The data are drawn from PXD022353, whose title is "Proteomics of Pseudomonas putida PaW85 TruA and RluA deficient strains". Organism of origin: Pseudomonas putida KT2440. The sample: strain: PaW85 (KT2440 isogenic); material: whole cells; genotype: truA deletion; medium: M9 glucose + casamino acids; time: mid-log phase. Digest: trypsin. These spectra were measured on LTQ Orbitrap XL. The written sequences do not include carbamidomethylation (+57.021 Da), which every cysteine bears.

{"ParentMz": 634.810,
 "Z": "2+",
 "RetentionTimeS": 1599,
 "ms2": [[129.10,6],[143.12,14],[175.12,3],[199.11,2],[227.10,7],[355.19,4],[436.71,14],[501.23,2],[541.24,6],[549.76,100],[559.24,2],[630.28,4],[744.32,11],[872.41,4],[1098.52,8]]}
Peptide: GIPEKNASCHR
Reliability: 0.99
Chemical formula: C51H85N19O17S | Backbone bonds with an ion: 7 of 10 | Protein match: D-3-phosphoglycerate dehydrogenase (serA, Q88CM5) | Residues: 126-136 | Protein's organism: Pseudomonas putida | Order not fixed by the main ion series: G1-I2, S8-H10
Peak identities:
  143.12 a2
  175.12 y1
  199.11 internal PE-CO
  227.10 internal PE
  355.19 internal PEK
  436.71 y7^2+
  501.23 y8^2+
  541.24 y9-NH3^2+
  549.76 y9^2+
  559.24 y4
  630.28 y5
  744.32 y6
  872.41 y7
  1098.52 y9